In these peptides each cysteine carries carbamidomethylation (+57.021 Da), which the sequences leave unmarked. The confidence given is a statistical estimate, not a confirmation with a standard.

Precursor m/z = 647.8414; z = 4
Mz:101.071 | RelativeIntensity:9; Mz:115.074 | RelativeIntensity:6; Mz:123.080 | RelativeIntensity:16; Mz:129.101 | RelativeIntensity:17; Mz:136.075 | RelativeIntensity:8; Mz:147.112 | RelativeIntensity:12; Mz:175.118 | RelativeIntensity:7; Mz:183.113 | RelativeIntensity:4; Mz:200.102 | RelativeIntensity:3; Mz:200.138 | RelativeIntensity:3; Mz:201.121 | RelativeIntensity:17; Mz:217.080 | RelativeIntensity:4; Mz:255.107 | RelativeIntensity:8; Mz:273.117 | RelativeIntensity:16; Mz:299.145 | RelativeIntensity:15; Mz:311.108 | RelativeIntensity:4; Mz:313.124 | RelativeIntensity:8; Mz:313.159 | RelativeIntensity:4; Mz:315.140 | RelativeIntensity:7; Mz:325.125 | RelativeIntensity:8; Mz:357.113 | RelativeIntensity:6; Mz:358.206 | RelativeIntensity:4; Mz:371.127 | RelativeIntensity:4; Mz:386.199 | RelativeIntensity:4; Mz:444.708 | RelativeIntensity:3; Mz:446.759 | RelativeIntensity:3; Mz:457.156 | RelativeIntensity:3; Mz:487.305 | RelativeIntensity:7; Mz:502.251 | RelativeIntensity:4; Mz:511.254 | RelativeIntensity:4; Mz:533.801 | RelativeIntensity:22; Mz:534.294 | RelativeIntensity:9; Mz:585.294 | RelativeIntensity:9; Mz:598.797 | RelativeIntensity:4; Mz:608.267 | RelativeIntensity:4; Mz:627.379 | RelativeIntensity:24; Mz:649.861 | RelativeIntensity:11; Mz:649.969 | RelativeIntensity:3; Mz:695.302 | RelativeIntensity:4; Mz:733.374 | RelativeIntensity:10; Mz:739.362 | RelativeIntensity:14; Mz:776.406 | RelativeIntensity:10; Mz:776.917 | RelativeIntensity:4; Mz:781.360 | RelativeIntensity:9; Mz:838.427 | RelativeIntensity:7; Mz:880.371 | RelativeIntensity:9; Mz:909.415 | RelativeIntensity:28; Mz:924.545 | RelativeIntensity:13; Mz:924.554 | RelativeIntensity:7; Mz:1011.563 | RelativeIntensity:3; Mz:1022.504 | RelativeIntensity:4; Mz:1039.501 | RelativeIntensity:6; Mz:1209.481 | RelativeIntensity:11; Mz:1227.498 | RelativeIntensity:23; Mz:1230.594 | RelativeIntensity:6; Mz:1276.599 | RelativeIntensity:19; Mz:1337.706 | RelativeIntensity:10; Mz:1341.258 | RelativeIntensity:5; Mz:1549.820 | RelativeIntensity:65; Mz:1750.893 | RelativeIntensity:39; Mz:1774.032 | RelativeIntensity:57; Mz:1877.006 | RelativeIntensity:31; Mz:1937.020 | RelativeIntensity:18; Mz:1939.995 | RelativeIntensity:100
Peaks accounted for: y1 (147.11) | y6 (627.38) | y9 (924.55) | y10 (1011.56) | y18 (1549.82) | y21 (1750.89) | y30^2+ (1230.59) | b7 (585.29) | b9 (739.36) | b10 (838.43) | b13 (1039.50) | y1-H2O (129.10) | b6-NH3 (511.25) | b13-NH3 (1022.50) | internal-GAA (200.10)
Proposed peptide: KTGSPGGPGVGGSPGGGAAGASPSLPPSAKK
Conf.: 90%
PTMs: none
Chemical formula: C110H182N34O38
Mass error: +0.4 ppm
Cleavages seen: 9 of 30
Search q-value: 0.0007
Protein: Cytoplasmic dynein 1 light intermediate chain 1 (Dync1li1, Q8R1Q8)
Protein positions: 455-485
Measured neutral mass: 2587.336 Da
Order taken from the database: T2-G7, P8-G9, G11-S13, P14-A21, P23-L25, P26-K30

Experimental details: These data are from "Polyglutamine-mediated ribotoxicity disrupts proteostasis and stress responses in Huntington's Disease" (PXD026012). The study covers Homo sapiens and Mus musculus. Peptides were generated by digestion with trypsin. Peaks come from MaxQuant's processed lists, in which most multiply charged fragments are given as 1+.